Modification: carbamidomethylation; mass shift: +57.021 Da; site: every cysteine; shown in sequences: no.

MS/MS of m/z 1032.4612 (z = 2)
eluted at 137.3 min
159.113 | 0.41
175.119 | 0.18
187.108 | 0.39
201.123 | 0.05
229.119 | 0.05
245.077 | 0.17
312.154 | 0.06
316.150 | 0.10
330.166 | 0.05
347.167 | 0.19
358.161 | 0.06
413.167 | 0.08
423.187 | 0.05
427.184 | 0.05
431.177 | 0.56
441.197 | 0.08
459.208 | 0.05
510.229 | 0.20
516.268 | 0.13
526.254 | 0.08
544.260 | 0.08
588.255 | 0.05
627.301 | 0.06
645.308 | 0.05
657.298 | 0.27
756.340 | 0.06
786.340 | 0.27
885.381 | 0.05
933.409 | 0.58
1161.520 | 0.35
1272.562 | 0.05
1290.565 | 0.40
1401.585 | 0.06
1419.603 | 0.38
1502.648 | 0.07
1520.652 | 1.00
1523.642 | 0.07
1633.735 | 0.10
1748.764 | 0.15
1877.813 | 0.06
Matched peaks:
- y1 +R, 175.119
- y3 +GD, 347.167
- y4 +Y, 510.229
- y5 +F, 657.298
- y6 +E, 786.340
- y7 +F, 933.409
- y9 +EV, 1161.520
- y10 +E, 1290.565
- y11 +E, 1419.603
- y12 +T, 1520.652
- y13 +I, 1633.735
- y14 +D, 1748.764
- y15 +E, 1877.813
- b2 +SV, 187.108
- b3 +E, 316.150
- b4 +D, 431.177
- b5 +I, 544.260
- b6 +T, 645.308
- y10-18, 1272.562
- y11-18, 1401.585
- y12-18, 1502.648
- b4-18, 413.167
- b5-18, 526.254
- b6-18, 627.301
- b7-18, 756.340
- b8-18, 885.381
- a2, 159.113
- a5, 516.268
- int. VE-28, 201.123
- int. VE, 229.119
- int. ED, 245.077
- int. DIT-18, 312.154
- int. DIT, 330.166
- int. EDI, 358.161
- int. EDIT, 459.208
Candidates, best first:
1) SVEDITEEEVFEFYGDR, probability 99%
Calculated monoisotopic mass: 2062.9007 Da; Cleavages seen: 13 of 16; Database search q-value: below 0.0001

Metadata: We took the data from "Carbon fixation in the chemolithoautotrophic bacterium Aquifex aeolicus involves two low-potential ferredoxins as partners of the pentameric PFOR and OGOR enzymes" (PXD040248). Organism of origin: Aquifex aeolicus. Sample details: strain: VF5; material: cells; medium: SME mineral medium with thiosulfate under H2/CO2; time: late exponential phase; extract: total protein extract (5% SDS), S-Trap digestion. Digested with trypsin. Note that the data were acquired on Q Exactive with HCD fragmentation.